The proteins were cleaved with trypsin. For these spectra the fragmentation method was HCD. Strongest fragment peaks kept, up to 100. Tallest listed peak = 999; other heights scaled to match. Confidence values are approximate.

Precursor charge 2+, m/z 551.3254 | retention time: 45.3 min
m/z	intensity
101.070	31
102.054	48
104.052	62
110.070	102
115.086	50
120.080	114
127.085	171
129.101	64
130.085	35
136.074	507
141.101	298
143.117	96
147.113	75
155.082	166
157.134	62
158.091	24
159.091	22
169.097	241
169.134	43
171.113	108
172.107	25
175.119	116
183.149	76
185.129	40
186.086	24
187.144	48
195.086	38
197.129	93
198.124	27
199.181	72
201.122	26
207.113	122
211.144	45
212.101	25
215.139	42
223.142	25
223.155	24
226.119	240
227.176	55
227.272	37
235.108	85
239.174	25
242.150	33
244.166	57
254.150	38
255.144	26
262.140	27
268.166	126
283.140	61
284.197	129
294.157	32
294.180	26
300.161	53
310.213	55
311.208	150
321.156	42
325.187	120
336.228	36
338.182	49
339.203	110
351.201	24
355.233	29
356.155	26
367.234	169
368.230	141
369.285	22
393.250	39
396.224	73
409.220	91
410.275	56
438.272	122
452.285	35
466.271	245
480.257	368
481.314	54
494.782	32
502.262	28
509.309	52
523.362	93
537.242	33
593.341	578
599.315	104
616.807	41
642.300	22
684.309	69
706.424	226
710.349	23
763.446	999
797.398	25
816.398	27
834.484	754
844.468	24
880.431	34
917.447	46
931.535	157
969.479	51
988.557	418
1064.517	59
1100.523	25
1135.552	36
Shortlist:
* IGPAGLLAAYR: secure
Modified residues: none; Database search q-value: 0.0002; Neutral mass: 1100.636 Da; Residues whose order the peaks leave open: none
Peak assignments: {"175.119": "y1", "338.182": "y2", "409.220": "y3", "480.257": "y4", "593.341": "y5", "706.424": "y6", "763.446": "y7", "834.484": "y8", "931.535": "y9", "466.271": "y9++", "988.557": "y10", "494.782": "y10++", "171.113": "b2", "268.166": "b3", "339.203": "b4", "396.224": "b5", "509.309": "b6", "158.091": "y1-NH3", "321.156": "y2-NH3", "143.117": "a2", "311.208": "a4", "368.230": "a5", "481.314": "a6", "127.085": "int(GP-CO)", "141.101": "int(PA-CO)", "155.082": "int(GP)", "157.134": "int(LA-CO)", "169.097": "int(PA)", "185.129": "int(LA)", "199.181": "int(LL-CO)", "207.113": "int(AY-CO)", "226.119": "int(GPA)", "227.176": "int(LL)", "235.108": "int(AY)", "242.150": "int(AGL)", "283.140": "int(GPAG)", "284.197": "int(GLL)", "355.233": "int(AGLL)", "452.285": "int(PAGLL)", "136.074": "Imm-Y"}